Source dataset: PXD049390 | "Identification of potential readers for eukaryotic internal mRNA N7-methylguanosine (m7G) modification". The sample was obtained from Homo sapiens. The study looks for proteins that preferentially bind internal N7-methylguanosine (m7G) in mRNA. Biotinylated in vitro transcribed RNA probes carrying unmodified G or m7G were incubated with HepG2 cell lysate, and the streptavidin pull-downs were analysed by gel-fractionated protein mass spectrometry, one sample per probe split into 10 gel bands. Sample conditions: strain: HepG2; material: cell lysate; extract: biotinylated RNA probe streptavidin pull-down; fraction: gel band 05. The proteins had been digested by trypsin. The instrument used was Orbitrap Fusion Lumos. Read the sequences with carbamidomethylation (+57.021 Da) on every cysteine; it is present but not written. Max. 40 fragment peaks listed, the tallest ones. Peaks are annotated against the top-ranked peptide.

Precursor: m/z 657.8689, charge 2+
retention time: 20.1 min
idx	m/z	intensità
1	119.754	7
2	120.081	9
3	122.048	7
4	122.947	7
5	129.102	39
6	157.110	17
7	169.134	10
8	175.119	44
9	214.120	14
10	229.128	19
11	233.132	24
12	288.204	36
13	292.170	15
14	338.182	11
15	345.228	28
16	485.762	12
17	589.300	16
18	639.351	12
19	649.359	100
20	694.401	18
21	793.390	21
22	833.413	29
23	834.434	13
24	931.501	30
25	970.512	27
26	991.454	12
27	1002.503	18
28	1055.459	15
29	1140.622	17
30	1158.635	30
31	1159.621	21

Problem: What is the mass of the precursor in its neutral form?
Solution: In daltons, 1313.723, from (m/z − 1.00728) × 2.

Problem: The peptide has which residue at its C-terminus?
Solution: Arginine [R].

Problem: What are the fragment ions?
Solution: 175.119 [y1 +R], 345.228 [y3 +VA], 834.434 [y7], 931.501 [y8 +P], 1158.635 [y10 +NL], 694.401 [b6], 970.512 [b8 +FE], 485.762 [b8(2+)], 1140.622 [b10 +VA], 157.110 [y1-18], 229.128 [y2-17], 649.359 [precursor-17(2+)], 214.120 [int(VN)], 120.081 [immonium F]

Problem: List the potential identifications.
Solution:
1. RNLPVNFEVAR, probability 0.99